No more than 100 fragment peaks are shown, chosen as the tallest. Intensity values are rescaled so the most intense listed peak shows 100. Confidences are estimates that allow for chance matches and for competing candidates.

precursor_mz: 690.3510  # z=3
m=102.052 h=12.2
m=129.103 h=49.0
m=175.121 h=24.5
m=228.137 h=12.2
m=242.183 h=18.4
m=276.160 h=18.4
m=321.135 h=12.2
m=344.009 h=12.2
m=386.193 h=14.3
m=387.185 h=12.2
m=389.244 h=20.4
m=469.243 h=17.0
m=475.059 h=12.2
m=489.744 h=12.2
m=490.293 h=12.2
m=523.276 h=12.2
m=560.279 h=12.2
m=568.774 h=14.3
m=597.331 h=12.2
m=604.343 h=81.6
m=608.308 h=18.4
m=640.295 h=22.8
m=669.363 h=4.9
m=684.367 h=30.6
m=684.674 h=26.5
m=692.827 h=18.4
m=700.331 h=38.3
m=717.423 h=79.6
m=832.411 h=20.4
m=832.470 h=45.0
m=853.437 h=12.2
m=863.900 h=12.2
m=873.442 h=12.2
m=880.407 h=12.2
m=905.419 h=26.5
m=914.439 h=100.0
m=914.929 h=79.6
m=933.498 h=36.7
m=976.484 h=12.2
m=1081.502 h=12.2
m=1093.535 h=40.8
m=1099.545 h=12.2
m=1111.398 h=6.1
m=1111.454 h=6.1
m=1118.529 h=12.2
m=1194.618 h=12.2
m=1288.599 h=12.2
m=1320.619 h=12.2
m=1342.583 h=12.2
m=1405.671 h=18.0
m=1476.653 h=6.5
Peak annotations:
175.121,y1 +R
389.244,y3 +LT
490.293,y4 +T
604.343,y5 +N
717.423,y6 +I
933.498,y8 +TD
1093.535,y9 +C[Carbamidomethyl]
863.900,y14(2+)
914.439,y15(2+) +T
242.183,b2 +LK
568.774,b9(2+)
1405.671,y12-CH4SO
905.419,y15-H2O(2+)
1118.529,b9-H2O
684.674,precursor-NH3(3+)
Ranked matches:
1. LKTEKQM[Oxidation]TC[Carbamidomethyl]TDINTLTR | secure
PTMs: oxidation on M7 and carbamidomethylation on C9; Calculated monoisotopic mass: 2068.0293 Da; Share of listed intensity explained: 45%; Backbone bonds with an ion: 9 of 16; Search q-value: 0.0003

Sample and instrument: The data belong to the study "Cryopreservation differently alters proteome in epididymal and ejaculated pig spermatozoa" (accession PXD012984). In terms of species, the sample is from Sus scrofa domesticus. Sample details: material: spermatozoa. Proteins were cut into peptides with trypsin. For these measurements the instrument was TripleTOF 5600.